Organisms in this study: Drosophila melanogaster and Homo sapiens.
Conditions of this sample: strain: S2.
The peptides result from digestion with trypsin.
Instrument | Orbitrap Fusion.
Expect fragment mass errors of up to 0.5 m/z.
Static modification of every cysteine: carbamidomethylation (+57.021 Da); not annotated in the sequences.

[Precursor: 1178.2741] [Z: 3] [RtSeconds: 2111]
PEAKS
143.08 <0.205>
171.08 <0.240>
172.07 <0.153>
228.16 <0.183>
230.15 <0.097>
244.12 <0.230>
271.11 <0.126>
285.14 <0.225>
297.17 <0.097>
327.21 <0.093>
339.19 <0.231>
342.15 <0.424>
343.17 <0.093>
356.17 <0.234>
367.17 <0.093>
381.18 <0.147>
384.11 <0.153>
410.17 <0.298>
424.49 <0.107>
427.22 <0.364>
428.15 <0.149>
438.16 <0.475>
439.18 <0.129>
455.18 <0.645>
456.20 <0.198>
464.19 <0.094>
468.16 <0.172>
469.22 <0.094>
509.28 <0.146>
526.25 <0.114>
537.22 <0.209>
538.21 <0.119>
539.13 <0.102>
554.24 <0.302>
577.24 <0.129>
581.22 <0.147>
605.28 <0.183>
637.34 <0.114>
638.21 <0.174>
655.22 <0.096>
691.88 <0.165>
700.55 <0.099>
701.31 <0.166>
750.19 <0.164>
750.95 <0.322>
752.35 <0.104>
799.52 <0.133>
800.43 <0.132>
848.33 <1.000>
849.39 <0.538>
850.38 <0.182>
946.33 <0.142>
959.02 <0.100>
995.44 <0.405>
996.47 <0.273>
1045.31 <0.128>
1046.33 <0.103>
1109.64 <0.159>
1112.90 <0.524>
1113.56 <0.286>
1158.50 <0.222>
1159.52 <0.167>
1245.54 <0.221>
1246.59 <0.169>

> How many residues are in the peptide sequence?
Length: 33 residues.

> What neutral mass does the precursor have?
Subtract 1.00728 from the m/z and multiply the result by 3: 3531.800 Da.

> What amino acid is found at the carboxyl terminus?
Lysine, K.

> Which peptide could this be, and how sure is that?
AVGNIVTGSDEQTQVVLNYDALSYFPGLLSHPK (firm)

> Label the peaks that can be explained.
143.08 [a2] | 171.08 [b2] | 228.16 [b3 or b5 2+] | 244.12 [y2] | 342.15 [b4] | 381.18 [y3] | 427.22 [a5] | 438.16 [b5-NH3] | 439.18 [b5-NH3 isotope] | 455.18 [b5] | 456.20 [b5 isotope] | 468.16 [y4] | 526.25 [a6] | 537.22 [b6-NH3] | 554.24 [b6] | 581.22 [y5] | 655.22 [b7] | 848.33 [y8] | 849.39 [y8 isotope] | 959.02 [y17-H2O 2+] | 995.44 [y9] | 996.47 [y9 isotope] | 1158.50 [y10] | 1159.52 [y10 isotope] | 1245.54 [y11] | 1246.59 [y11 isotope]

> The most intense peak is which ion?
The ion y8 accounts for m/z 848.33: the last 8 residues (PGLLSHPK), charge 1+.

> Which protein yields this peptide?
Karyopherin alpha 3 (Kap-alpha3, O76522, Drosophila melanogaster), residues 302 to 334.